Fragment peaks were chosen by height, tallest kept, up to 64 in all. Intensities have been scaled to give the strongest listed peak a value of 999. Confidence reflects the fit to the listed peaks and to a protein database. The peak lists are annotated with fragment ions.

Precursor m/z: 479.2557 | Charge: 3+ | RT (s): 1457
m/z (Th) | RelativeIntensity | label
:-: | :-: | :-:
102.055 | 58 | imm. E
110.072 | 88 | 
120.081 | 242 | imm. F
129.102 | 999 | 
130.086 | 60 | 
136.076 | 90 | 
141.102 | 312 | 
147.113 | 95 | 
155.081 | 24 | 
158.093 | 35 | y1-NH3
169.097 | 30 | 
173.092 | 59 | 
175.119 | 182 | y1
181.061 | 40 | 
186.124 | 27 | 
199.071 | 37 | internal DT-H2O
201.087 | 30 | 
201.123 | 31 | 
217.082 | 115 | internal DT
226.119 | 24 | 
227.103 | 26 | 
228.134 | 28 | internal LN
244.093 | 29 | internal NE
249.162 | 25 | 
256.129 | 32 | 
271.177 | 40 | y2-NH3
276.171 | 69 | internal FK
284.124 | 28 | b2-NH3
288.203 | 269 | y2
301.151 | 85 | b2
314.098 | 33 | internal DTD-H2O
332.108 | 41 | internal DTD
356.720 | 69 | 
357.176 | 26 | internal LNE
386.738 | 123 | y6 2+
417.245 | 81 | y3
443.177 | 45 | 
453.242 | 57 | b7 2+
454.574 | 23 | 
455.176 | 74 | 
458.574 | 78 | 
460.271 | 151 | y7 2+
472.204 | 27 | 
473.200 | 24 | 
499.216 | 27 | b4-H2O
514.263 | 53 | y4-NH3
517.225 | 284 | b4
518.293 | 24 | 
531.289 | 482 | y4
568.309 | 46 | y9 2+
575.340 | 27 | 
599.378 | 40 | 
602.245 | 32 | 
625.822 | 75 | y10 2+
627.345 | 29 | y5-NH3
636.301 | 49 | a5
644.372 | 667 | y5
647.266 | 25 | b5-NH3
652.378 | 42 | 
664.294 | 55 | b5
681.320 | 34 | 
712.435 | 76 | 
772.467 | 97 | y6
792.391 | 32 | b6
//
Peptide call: K(cam)DTDFKLNELR (confidence 0.55); or (cam)-KDTDFKLNELR (confidence 0.35)
Protein match: Serotransferrin (TF, Q29443)
Species: Bos taurus
Measured neutral mass: 1434.745 Da

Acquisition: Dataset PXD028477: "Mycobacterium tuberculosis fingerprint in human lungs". Organisms in this study: Homo sapiens and Mycobacterium tuberculosis H37Rv. Conditions of this sample: material: exhaled breath condensate; extract: total protein, trypsin digest. Cleavage enzyme: trypsin. Acquired on Q Exactive HF-X.